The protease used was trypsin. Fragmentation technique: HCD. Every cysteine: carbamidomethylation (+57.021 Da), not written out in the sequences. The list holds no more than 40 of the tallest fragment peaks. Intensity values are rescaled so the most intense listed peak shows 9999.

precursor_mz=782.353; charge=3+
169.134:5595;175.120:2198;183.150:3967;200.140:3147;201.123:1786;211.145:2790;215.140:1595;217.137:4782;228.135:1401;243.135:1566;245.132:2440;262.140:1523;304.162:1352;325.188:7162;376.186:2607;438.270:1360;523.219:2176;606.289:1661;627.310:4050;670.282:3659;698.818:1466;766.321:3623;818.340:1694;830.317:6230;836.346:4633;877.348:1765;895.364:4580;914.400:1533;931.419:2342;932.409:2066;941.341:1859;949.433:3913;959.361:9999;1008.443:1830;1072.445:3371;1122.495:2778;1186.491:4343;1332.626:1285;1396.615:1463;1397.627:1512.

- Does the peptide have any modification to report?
  Yes: oxidation on M17.

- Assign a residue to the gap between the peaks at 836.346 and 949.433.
  The spacing of 113.087 matches leucine or isoleucine (L/I), whose residue mass is 113.084.

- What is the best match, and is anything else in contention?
  LMSSNSTDLPLNIECFM(ox)NDK
Match confidence: 99%
Alternatives: none

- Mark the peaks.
  - int. LP-CO, 183.15
- int. LN-CO, 200.14
- int. LP, 211.15
- int. IE-CO, 215.14
- a(2)+, 217.14
- int. LN, 228.14
- int. IE, 243.14
- b(2)+, 245.13
- y(2)+, 262.14
- int. PLN, 325.19
- y(3)+, 376.19
- int. LPLN, 438.27
- y(4)+, 523.22
- y(5)-CH4SO+, 606.29
- y(5)+, 670.28
- y(11)++, 698.82
- y(6)-CH4SO+, 766.32
- b(8)-H2O+, 818.34
- y(6)+, 830.32
- b(8)+, 836.35
- y(7)-CH4SO+, 895.36
- b(9)-H2O+, 931.42
- b(9)-NH3+, 932.41
- y(7)-H2O+, 941.34
- b(9)+, 949.43
- y(7)+, 959.36
- y(8)-CH4SO+, 1008.44
- y(8)+, 1072.45
- y(9)-CH4SO+, 1122.50
- y(9)+, 1186.49
- y(11)-CH4SO+, 1332.63
- y(11)+, 1396.62
- y(11)+ isotope, 1397.63

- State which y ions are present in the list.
  y2, y3, y4, y5, y6, y7, y8, y9 and y11.

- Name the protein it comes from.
  Heat shock protein 105 kDa (HSPH1, Q92598), residues 276 to 295.

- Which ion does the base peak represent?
  The ion at m/z 959.361 is y(7)+, corresponding to the last 7 residues (ECFMNDK), charge 1+.